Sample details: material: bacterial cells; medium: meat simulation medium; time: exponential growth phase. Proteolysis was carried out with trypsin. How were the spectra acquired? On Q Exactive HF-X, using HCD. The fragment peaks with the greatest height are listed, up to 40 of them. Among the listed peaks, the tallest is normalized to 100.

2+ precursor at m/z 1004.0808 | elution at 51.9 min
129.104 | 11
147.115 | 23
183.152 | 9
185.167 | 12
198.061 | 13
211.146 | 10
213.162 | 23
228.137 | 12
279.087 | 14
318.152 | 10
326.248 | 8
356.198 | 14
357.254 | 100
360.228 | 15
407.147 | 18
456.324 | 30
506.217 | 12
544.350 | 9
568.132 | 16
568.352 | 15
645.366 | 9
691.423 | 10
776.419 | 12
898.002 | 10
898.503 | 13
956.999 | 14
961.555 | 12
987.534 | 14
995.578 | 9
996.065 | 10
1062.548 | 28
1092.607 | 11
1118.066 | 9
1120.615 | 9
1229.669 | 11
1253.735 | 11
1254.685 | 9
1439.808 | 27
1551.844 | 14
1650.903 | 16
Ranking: {"LVLNQPIHSLGYTDVPLK": 0.90}
PTMs: none
Formula: C93H151N23O26
Calculated monoisotopic mass: 2006.1201 Da
Matched intensity: 60%
Bond coverage: 8 of 17
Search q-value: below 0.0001
Stretches of unproven order: L1-V2, N4-Q5, P6-I7, S9-D14, P16-L17
Assigned peaks: 357.254 y(3), 456.324 y(4), 1439.808 y(13), 147.115 y(1), 213.162 b(2), 1650.903 b(15), 568.352 b(5), 1551.844 b(14), 356.198 LNQ internal, 898.503 y(16)^2 isotope, 185.167 a(2), 228.137 LN internal, 776.419 b(14)^2, 1092.607 y(10), 129.104 y(1)-H2O, 1229.669 y(11), 898.002 y(16)^2, 211.146 PI internal, 183.152 PI-CO internal, 326.248 b(3)